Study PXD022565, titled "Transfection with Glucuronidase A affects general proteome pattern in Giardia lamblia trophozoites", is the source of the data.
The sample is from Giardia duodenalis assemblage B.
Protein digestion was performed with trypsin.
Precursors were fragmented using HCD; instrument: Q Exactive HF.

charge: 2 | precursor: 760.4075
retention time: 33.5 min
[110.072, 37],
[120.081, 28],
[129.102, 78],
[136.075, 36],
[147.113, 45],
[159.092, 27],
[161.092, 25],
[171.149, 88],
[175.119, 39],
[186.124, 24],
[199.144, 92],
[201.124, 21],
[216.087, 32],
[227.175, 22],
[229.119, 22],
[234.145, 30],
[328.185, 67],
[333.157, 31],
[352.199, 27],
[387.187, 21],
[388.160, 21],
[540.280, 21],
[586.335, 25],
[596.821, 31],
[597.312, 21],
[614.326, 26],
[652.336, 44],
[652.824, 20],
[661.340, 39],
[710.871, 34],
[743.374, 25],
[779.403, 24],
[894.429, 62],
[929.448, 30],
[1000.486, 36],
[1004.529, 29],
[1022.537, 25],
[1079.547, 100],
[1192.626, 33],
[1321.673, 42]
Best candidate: VVELGKDEFNTLR
Conf.: 99%
Alternatives: none in contention
Mods: none
Theoretical neutral mass: 1518.8042 Da
Precursor mass error: -2.5 ppm
Share of listed intensity explained: 62%
Backbone bonds with an ion: 8 of 12
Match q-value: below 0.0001
Measured neutral mass: 1518.800 Da
Residues whose order the peaks leave open: E8-L12
Fragment assignments: 120.08 is Imm-F | 171.15 is a2+ | 175.12 is y1+ | 186.12 is GK internal | 199.14 is b2+ | 201.12 is VE-CO internal | 229.12 is VE internal | 328.19 is b3+ | 540.28 is y9++ | 596.82 is y10++ | 652.34 is y11-H2O++ | 652.82 is y11-NH3++ | 661.34 is y11++ | 710.87 is y12++ | 779.40 is y6+ | 894.43 is y7+ | 1000.49 is b9-NH3+ | 1004.53 is y8-H2O+ | 1022.54 is y8+ | 1079.55 is y9+ | 1192.63 is y10+ | 1321.67 is y11+